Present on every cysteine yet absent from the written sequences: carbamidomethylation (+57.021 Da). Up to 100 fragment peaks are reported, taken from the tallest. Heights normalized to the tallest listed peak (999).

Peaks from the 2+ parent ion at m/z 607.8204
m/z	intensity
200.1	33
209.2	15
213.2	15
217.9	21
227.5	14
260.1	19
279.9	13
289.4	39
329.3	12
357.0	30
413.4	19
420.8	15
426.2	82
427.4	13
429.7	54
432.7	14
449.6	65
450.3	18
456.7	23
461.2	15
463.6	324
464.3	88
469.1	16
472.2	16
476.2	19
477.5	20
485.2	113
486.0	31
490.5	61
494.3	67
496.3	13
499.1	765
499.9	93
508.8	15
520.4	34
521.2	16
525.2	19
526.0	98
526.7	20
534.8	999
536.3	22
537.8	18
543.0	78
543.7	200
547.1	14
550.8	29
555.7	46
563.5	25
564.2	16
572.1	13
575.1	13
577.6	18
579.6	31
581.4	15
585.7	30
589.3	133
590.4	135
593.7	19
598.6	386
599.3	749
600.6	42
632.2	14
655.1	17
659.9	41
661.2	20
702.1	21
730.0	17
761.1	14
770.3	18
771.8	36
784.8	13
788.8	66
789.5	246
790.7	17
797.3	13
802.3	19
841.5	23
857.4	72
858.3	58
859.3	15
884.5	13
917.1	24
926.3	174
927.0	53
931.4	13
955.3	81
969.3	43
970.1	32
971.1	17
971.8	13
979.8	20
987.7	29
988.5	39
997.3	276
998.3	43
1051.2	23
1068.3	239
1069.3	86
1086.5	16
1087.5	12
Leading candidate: NIERFEHAAK (confident)
PTMs: none
Formula: C53H83N17O16
Precursor error: +4.8 ppm
Taxon: Trichococcus patagoniensis
Observed mass: 1213.626 Da
Order not shown by the fragments: F5-E6
What each peak is: 217.9 (y2+) | 426.2 (y4+) | 702.1 (y6+) | 429.7 (y7++) | 494.3 (y8++) | 550.8 (y9++) | 357.0 (b3+) | 789.5 (b6+) | 926.3 (b7+) | 463.6 (b7++) | 997.3 (b8+) | 499.1 (b8++) | 1068.3 (b9+) | 534.8 (b9++) | 485.2 (a4+) | 598.6 (precursor-H2O++) | 790.7 (b6+ isotope) | 998.3 (b8+ isotope) | 1069.3 (b9+ isotope)

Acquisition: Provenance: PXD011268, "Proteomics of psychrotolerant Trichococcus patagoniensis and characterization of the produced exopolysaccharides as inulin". The analysed material came from Trichococcus patagoniensis. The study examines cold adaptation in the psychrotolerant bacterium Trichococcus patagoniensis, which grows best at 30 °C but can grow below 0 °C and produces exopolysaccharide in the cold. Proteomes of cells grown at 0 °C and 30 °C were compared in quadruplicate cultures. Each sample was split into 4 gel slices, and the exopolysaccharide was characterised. Sample conditions: strain: DSM 18806T; material: cells; treatment: growth at 0 °C; extract: French press lysate, in-gel tryptic digest; fraction: gel slice c. Cleaved with trypsin. Mass spectrometer: LTQ Orbitrap. Fragmentation method: CID. Fragments were measured at unit resolution, so match them within 0.5 m/z.